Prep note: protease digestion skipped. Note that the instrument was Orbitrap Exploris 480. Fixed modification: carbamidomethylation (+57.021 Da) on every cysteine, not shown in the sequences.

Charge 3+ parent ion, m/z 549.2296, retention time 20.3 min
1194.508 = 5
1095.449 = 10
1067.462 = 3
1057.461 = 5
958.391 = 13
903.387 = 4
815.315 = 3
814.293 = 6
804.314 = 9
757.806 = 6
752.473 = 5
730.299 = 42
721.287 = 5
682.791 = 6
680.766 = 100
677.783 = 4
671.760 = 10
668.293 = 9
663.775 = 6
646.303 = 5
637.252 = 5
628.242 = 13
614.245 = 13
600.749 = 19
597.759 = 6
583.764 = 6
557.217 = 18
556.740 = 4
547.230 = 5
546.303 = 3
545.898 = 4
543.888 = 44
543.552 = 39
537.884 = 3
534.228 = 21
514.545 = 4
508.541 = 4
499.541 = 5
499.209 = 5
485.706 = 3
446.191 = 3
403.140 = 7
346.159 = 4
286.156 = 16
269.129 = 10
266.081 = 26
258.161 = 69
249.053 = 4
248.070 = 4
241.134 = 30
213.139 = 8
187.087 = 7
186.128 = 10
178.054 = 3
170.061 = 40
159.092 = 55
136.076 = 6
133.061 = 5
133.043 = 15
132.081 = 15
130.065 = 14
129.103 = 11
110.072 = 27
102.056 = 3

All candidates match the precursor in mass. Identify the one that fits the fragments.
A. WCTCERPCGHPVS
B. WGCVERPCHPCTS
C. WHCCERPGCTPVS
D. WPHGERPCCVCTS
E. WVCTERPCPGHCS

WVCTERPCPGHCS, option E. Series b and y, matched ions: 2 for A, 1 for B, 2 for C, 1 for D and 11 for E.

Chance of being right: 0.99
Labelled peaks:
* 266.08 = y2 +CS
* 403.14 = y3 +H
* 557.22 = y5 +PG
* 814.29 = y7 +PC
* 485.71 = y8^2 +R
* 600.75 = y10^2 +TE
* 680.77 = y11^2 +C
* 730.30 = y12^2 +V
* 286.16 = b2 +WV
* 446.19 = b3 +C
* 547.23 = b4 +T
* 248.07 = y2-H2O
* 671.76 = y11-H2O^2
* 721.29 = y12-H2O^2
* 258.16 = a2
* 543.55 = p-NH3^3
* 102.06 = imm. E
* 110.07 = imm. H
* 133.04 = imm. C(cam)
* 159.09 = imm. W
* 543.89 = p-NH3^3 iso1